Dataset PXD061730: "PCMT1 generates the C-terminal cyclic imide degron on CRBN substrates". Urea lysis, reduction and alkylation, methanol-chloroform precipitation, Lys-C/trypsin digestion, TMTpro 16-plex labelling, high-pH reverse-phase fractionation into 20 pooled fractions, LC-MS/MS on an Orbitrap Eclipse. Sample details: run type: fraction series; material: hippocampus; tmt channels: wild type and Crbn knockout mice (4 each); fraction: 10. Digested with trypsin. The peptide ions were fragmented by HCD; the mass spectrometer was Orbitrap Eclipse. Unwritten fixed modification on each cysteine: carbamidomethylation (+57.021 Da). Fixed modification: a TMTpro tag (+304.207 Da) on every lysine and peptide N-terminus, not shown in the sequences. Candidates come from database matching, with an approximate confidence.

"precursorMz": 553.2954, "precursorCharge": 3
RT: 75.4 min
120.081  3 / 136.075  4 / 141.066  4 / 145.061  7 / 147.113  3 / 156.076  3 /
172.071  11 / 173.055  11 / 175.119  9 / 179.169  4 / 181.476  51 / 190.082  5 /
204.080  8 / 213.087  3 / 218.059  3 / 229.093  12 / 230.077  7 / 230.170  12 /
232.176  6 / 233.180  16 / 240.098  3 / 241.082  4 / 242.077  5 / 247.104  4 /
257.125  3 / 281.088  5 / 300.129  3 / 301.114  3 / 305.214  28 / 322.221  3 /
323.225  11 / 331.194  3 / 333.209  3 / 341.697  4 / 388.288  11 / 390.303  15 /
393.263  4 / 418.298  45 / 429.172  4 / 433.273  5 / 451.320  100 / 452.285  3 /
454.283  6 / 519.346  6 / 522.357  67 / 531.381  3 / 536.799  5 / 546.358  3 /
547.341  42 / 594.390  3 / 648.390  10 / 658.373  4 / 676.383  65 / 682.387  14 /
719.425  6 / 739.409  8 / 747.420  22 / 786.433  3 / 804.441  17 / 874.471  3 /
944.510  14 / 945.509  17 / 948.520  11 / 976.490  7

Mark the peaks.
y(1) 451.320, y(2) 522.357, y(3) 682.387, y(3)++ 341.697, y(4) 739.409, b(1) 418.298, b(2) 547.341, b(3) 676.383, b(4) 747.420, b(5) 804.441, b(7) 976.490, b(3)-H2O 658.373, b(5)-H2O 786.433, a(1) 390.303, a(2) 519.346, a(3) 648.390, a(4) 719.425, int. GD-CO 145.061, int. GD 173.055, int. GC 218.059, int. GDG 230.077, int. AGDG 301.114, cleaved tag 305.214

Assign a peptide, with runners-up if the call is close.
LEEAGDGCAK [99%]

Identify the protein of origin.
Isoform 2 of Alpha-adducin (Add1, Q9QYC0-2, Mus musculus), residues 618 to 627 (shared; other genes: 1).

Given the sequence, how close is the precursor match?
The computed m/z is 553.2952; the error is therefore +0.3 ppm.

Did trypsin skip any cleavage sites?
There are none.

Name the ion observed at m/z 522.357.
Ion: y(2). m/z: 522.357. Corresponds to the last 2 residues (AK), charge 1+.